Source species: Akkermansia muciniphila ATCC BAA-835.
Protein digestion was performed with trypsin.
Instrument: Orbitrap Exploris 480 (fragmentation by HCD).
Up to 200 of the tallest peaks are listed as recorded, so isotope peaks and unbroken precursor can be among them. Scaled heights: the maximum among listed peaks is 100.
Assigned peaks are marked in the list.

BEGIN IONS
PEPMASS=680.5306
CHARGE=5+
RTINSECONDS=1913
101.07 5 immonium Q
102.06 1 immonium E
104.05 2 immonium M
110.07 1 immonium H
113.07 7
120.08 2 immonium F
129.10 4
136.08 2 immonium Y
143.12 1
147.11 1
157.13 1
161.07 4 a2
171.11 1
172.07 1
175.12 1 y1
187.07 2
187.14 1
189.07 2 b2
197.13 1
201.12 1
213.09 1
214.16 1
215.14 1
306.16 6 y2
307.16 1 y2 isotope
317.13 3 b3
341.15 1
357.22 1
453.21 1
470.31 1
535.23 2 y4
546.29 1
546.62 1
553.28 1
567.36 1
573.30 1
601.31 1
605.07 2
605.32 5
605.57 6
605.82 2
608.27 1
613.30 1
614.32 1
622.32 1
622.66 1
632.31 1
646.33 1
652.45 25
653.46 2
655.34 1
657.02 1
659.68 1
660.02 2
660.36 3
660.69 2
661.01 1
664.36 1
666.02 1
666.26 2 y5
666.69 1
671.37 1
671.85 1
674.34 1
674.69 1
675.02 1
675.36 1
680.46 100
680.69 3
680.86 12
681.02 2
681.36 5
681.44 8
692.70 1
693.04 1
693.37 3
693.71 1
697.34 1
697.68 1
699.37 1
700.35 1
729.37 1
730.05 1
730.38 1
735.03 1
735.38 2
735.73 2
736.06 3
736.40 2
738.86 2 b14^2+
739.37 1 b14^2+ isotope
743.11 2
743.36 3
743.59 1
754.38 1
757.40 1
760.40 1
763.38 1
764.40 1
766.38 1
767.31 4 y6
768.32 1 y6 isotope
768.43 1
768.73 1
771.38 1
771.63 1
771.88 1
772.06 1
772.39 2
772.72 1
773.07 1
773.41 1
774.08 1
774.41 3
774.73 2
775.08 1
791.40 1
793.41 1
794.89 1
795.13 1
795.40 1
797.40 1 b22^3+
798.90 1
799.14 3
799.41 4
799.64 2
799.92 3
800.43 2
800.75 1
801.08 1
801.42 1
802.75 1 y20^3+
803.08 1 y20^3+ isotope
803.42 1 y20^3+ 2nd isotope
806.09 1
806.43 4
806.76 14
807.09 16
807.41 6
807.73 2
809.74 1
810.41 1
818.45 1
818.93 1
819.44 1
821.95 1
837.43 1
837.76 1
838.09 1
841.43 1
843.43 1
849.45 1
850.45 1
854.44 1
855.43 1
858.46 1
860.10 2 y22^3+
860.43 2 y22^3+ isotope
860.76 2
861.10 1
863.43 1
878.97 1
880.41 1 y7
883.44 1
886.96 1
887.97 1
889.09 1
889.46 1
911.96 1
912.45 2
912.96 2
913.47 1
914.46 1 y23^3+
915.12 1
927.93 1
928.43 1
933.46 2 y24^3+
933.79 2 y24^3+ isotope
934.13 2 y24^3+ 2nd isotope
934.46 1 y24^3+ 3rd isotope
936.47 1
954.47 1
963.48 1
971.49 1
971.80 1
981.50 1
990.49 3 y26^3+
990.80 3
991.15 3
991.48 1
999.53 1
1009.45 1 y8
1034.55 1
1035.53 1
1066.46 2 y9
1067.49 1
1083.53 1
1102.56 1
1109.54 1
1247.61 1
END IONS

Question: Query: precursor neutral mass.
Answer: 3397.617 Da, i.e. (m/z − 1.00728) × 5.

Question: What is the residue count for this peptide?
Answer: Its length is 30 residues.

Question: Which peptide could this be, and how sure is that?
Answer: GMQLGNGYGDLKNKTFRIAHMGELTMNDMR
Match probability: 99%

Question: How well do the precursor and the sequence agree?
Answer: The expected m/z is 680.5303, making the error +0.4 ppm.